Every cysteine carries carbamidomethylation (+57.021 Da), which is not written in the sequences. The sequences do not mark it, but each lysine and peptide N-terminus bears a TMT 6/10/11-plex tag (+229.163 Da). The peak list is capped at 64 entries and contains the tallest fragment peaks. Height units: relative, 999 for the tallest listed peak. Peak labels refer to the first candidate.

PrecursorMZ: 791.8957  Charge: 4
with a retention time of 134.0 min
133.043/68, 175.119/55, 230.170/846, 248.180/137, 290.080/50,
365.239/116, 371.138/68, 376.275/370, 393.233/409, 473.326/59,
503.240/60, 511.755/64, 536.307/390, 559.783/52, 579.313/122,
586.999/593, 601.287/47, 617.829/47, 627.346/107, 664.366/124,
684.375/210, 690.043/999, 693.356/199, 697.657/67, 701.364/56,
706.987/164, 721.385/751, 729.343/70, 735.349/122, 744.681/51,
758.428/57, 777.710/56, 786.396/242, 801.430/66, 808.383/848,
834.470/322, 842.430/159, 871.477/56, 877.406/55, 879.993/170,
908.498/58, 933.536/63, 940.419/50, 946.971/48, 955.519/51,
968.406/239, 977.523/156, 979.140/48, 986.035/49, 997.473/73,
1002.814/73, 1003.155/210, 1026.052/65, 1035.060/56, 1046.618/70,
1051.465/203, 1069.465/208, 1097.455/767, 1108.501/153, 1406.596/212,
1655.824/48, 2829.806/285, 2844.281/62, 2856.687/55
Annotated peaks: 376.275 = y1, 536.307 = y2, 664.366 = y3, 721.385 = y4, 834.470 = y5, 933.536 = y6, 1046.618 = y7, 758.428 = y11++, 879.993 = y13++, 586.999 = y13+++, 986.035 = y15++, 690.043 = y16+++, 786.396 = y18+++, 393.233 = b1, 579.313 = b2, 693.356 = b3, 808.383 = b4, 968.406 = b5, 1097.455 = b6, 1406.596 = b9, 706.987 = b15+++, 744.681 = b16+++, 777.710 = b17+++, 871.477 = y13-NH3++, 977.523 = y15-NH3++, 1026.052 = y16-NH3++, 1051.465 = b15-NH3++, 365.239 = a1, 940.419 = a5, 1069.465 = a6, 290.080 = int. CE, 133.043 = imm C(cam), 230.170 = cleaved tag
Peptide call: YWNDCEPPDSRRPSEIVIGQCK - almost certain, 99%
Modifications: only the fixed ones; Chemical formula: C131[13C]8H216N36[15N]2O42S2; Precursor error: -1.5 ppm; Matched intensity: 77%; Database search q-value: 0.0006; Observed mass: 3163.554 Da

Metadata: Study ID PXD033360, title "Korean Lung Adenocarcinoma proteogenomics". The biological material was derived from Homo sapiens. Experimental condition: material: lung tissue; clinical group: never-smoker lung adenocarcinoma without EGFR or ALK alteration; extract: tryptic peptides, high-pH reversed-phase fraction, global proteome; fraction: 15. Digestion enzyme: trypsin. Instrument and fragmentation method: Q Exactive, HCD.